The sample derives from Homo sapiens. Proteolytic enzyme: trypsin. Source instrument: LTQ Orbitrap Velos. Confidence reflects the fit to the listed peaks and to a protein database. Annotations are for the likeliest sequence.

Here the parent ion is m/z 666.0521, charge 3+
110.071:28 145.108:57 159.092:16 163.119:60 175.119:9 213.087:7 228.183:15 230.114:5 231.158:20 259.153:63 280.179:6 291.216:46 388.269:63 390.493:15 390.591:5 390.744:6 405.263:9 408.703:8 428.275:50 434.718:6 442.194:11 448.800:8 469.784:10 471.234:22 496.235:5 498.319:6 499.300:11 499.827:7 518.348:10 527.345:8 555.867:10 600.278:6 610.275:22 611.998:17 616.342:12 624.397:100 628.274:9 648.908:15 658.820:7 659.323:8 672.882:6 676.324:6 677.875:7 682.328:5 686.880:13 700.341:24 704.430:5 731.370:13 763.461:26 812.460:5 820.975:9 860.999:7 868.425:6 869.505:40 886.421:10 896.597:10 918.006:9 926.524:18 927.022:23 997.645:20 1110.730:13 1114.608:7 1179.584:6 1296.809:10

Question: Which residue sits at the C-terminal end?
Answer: Lysine, written K.

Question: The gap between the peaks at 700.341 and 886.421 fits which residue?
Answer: Taking the difference yields 186.080, in agreement with tryptophan (W), residue mass 186.079.

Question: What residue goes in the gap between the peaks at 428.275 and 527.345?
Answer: Between the peaks lies a gap of 99.070, matching valine (V), for which the residue mass is 99.068.

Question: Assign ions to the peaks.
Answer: 291.216 = y1+, 428.275 = y2+, 527.345 = y3+, 624.397 = y4+, 896.597 = y5+, 448.800 = y5++, 997.645 = y6+, 1110.730 = y7+, 555.867 = y7++, 1296.809 = y8+, 648.908 = y8++, 763.461 = y10++, 820.975 = y11++, 869.505 = y12++, 259.153 = b1+, 471.234 = b3+, 700.341 = b5+, 886.421 = b6+, 686.880 = b9++, 704.430 = y9-NH3++, 812.460 = y11-NH3++, 682.328 = b5-H2O+, 677.875 = b9-H2O++, 231.158 = a1+, 213.087 = int(PD), 230.114 = int(TQ), 442.194 = int(PDTQ), 628.274 = int(PDTQW), 110.071 = immonium H, 159.092 = immonium W, 145.108 = tag ion

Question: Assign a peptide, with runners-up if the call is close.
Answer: (+144.10)-NPDTQWITK(+144.10)PVHK(+144.10)
Certainty: 99%
Runners-up: none

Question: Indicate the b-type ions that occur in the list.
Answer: b1, b3, b5, b6 and b9.

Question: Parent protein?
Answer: Large ribosomal subunit protein eL15 (RPL15, P61313), residues 145 to 157.

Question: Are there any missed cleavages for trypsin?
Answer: The peptide contains none.